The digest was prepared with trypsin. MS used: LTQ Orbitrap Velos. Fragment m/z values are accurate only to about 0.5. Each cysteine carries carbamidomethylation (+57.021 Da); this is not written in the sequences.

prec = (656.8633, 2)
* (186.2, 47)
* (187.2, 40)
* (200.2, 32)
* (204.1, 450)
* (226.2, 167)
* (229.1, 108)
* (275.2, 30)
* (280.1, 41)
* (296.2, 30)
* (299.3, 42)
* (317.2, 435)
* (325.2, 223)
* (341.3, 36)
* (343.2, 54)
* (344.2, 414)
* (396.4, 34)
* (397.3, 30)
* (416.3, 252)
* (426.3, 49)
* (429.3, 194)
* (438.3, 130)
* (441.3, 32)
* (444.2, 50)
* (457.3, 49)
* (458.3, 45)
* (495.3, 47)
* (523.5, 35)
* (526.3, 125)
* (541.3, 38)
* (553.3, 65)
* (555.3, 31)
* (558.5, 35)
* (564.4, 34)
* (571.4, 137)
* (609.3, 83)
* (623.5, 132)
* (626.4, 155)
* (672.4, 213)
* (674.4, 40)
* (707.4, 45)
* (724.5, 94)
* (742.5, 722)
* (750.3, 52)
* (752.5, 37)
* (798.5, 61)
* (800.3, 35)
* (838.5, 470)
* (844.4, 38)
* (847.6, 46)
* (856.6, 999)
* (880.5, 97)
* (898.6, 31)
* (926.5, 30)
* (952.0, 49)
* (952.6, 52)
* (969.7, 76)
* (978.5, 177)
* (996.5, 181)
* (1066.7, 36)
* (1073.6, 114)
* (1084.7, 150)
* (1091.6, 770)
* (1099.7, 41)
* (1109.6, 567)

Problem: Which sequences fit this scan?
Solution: LDDLNTPQVIGK
P(correct): 0.99

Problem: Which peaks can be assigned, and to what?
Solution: 204.1 is y2 +GK, 317.2 is y3 +I, 416.3 is y4 +V, 742.5 is y7 +TPQ, 856.6 is y8 +N, 969.7 is y9 +L, 1084.7 is y10 +D, 229.1 is b2 +LD, 344.2 is b3 +D, 457.3 is b4 +L, 571.4 is b5 +N, 672.4 is b6 +T, 996.5 is b9 +PQV, 1109.6 is b10 +I, 186.2 is y2-18, 299.3 is y3-18, 526.3 is y5-18, 623.5 is y6-18, 724.5 is y7-18, 952.6 is y9-17, 1066.7 is y10-18, 553.3 is b5-18, 752.5 is b7-17, 880.5 is b8-17, 978.5 is b9-18, 1091.6 is b10-18, 429.3 is a4

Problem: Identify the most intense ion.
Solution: m/z 856.6 is labelled y8, which refers to the last 8 residues (NTPQVIGK), charge 1+.

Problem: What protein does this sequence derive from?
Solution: Flagellum targeting protein kharon1, putative (CGC20_19235, A0A3Q8IL75), residues 503 to 514; it is shared, with other genes numbering 1.

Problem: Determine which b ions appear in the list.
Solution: b2, b3, b4, b5, b6, b9 and b10.

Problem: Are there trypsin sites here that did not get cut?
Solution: None were missed.